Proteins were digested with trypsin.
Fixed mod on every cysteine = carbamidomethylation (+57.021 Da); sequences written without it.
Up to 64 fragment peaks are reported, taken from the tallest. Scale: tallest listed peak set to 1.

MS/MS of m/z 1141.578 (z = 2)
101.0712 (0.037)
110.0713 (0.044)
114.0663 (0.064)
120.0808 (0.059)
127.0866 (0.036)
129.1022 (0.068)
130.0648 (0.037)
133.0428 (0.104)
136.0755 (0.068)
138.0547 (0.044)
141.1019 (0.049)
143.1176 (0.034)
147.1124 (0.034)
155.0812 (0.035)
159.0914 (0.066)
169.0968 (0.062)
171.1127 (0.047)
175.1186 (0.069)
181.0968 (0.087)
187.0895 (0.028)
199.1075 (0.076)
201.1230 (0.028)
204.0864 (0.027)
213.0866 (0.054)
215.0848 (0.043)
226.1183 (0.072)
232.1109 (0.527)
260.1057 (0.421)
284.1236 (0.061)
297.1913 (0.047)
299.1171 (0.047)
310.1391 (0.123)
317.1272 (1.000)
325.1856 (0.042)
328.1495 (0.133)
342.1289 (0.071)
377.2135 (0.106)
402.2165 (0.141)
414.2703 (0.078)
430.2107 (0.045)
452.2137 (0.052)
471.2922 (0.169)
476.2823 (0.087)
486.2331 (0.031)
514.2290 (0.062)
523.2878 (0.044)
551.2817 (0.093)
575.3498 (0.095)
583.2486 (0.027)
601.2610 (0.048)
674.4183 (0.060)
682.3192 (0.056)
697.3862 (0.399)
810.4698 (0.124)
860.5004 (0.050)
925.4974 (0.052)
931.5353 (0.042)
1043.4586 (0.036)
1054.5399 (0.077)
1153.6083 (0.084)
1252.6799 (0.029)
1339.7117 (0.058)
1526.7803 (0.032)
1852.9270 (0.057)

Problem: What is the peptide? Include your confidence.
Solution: {"CVGIPTEWSVVEDLPEGPAVK": "probable"}

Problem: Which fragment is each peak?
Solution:
| m/z | ion |
|---|---|
| 127.0866 | internal GP-CO |
| 129.1022 | y1-H2O |
| 133.0428 | a1 |
| 141.1019 | internal PA-CO |
| 143.1176 | internal GI-CO |
| 147.1124 | y1 |
| 155.0812 | internal GP |
| 159.0914 | imm. W |
| 169.0968 | internal PA |
| 171.1127 | internal GI |
| 181.0968 | internal PT-H2O |
| 199.1075 | internal PT |
| 226.1183 | internal GPA |
| 232.1109 | a2 |
| 260.1057 | b2 |
| 284.1236 | internal PEG |
| 299.1171 | b3-H2O |
| 310.1391 | internal PTE-H2O |
| 317.1272 | b3 |
| 325.1856 | internal GPAV |
| 328.1495 | internal PTE |
| 402.2165 | a4 |
| 414.2703 | y4 |
| 430.2107 | b4 |
| 452.2137 | internal PEGPA |
| 471.2922 | y5 |
| 514.2290 | internal PTEW |
| 551.2817 | internal PEGPAV |
| 601.2610 | internal PTEWS |
| 697.3862 | y7 |
| 810.4698 | y8 |
| 925.4974 | y9 |
| 1054.5399 | y10 |
| 1153.6083 | y11 |
| 1252.6799 | y12 |
| 1339.7117 | y13 |
| 1852.9270 | y17 |

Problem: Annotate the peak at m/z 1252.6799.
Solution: Ion y12 is the peak at m/z 1252.6799: the last 12 residues (VVEDLPEGPAVK), charge 1+.